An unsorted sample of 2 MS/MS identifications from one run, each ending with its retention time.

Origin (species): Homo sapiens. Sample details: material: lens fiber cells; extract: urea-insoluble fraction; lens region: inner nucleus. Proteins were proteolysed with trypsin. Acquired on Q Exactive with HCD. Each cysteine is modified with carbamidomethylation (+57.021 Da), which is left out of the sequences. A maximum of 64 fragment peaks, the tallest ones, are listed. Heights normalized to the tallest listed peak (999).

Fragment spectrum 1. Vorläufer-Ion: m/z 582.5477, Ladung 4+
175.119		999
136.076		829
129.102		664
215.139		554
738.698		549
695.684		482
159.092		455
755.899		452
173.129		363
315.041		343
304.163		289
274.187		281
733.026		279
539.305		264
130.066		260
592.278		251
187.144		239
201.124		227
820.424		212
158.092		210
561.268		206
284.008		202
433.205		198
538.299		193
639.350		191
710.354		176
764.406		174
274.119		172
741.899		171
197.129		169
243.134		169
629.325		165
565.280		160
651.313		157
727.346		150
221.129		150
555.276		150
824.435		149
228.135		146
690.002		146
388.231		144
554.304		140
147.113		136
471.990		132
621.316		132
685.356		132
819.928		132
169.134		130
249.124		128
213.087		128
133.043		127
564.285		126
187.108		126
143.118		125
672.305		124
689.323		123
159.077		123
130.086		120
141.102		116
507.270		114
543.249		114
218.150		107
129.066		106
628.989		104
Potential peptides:
- LEAELREIRAEAEQQQQ[+0.9840]ER - 95%
Ion assignments: 175.119 is y1 | 304.163 is y2 | 433.205 is y3 | 561.268 is y4 | 689.323 is y5 | 628.989 is y15^3+ | 695.684 is y17^3+ | 738.698 is y18^3+ | 243.134 is b2 | 755.899 is b13^2+ | 819.928 is b14^2+ | 158.092 is y1-NH3 | 543.249 is y4-H2O | 215.139 is a2 | 629.325 is y15^3+ iso1 | 820.424 is b14^2+ iso1
RT (min): 40.8

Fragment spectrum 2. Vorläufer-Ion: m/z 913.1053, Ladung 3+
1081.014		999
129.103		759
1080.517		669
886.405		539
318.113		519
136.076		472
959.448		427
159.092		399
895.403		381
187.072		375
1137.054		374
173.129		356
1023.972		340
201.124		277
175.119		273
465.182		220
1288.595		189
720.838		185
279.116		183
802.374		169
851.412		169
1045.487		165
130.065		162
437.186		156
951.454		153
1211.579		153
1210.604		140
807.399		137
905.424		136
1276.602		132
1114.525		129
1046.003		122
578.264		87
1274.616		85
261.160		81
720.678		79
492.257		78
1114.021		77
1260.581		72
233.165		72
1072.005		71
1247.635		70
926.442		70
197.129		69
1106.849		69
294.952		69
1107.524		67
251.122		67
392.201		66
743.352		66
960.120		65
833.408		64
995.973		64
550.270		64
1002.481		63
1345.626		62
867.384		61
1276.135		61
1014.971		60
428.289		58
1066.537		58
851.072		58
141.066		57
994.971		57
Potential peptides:
- GEMFILEKGEYPRWN[+0.9840]TWSSSYR - 98%
Ion assignments: 175.119 is y1 | 886.405 is y7 | 720.838 is y11^2+ | 802.374 is y12^2+ | 895.403 is y14^2+ | 959.448 is y15^2+ | 1023.972 is y16^2+ | 1080.517 is y17^2+ | 1137.054 is y18^2+ | 807.399 is y19^3+ | 851.072 is y20^3+ | 187.072 is b2 | 318.113 is b3 | 465.182 is b4 | 578.264 is b5 | 926.442 is b15^2+ | 1014.971 is y16-H2O^2+ | 1072.005 is y17-NH3^2+ | 437.186 is a4 | 550.270 is a5 | 233.165 is int(FI-CO) | 251.122 is int(MF-CO) | 261.160 is int(FI) | 279.116 is int(MF) | 392.201 is int(MFI) | 136.076 is immonium Y | 159.092 is immonium W | 851.412 is y20^3+ iso1 | 1081.014 is y17^2+ iso1
RT (min): 53.8